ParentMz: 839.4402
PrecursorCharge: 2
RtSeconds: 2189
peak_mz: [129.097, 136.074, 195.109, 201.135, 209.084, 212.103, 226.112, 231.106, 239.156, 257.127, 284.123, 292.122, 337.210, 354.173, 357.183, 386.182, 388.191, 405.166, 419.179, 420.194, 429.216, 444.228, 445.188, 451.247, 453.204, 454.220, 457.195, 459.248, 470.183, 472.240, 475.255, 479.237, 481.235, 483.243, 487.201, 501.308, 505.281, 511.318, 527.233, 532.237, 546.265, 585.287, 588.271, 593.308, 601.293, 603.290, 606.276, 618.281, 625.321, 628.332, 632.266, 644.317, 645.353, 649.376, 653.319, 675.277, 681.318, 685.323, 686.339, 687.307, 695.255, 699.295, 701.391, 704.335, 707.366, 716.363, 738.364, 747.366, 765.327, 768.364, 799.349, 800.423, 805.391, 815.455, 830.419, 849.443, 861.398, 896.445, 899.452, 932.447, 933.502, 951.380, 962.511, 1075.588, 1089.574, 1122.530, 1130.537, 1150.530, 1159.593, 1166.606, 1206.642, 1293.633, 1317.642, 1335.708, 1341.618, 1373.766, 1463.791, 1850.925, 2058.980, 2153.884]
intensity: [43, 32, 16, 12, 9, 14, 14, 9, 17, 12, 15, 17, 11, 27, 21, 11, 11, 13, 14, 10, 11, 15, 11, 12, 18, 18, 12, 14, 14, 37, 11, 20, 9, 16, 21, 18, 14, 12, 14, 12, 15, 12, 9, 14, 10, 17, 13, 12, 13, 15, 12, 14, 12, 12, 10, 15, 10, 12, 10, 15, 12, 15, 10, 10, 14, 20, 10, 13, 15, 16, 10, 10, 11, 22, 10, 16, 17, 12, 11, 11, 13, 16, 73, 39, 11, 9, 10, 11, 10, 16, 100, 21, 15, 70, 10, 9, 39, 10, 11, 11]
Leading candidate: DVKEMIFNAERVGGL, probability 99%
Molecular formula: C73H120N20O23S
Precursor mass error: +6.1 ppm
Intensity explained: 31%
Protein match: Amyloid beta precursor like protein 2 (APLP2, Q06481)
Residues: 660-674
Fragment matches:
* 454.220 = b4-H2O+
* 472.240 = b4+
* 501.308 = y5+
* 585.287 = b5-H2O+
* 603.290 = b5+
* 701.391 = y7+
* 716.363 = b6+
* 815.455 = y8+
* 830.419 = prec-H2O++
* 962.511 = y9+
* 1075.588 = y10+
* 1159.593 = b10-H2O+
* 1206.642 = y11+
* 1317.642 = y12-H2O+
* 1335.708 = y12+
* 1463.791 = y13+

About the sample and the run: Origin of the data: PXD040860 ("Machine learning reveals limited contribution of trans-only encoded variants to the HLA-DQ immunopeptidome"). The sample under study is from Homo sapiens. Recorded for this sample: run type: fraction series; strain: IHW09075; material: HLA-homozygous B lymphoblastoid cells; medium: RPMI with 15% fetal bovine serum and sodium pyruvate; extract: HLA-DQ-bound peptides (SPVL3 antibody affinity eluate); fraction: RP-HPLC fraction 24. Enzyme: none (no digestion step). MS instrument: TripleTOF 5600.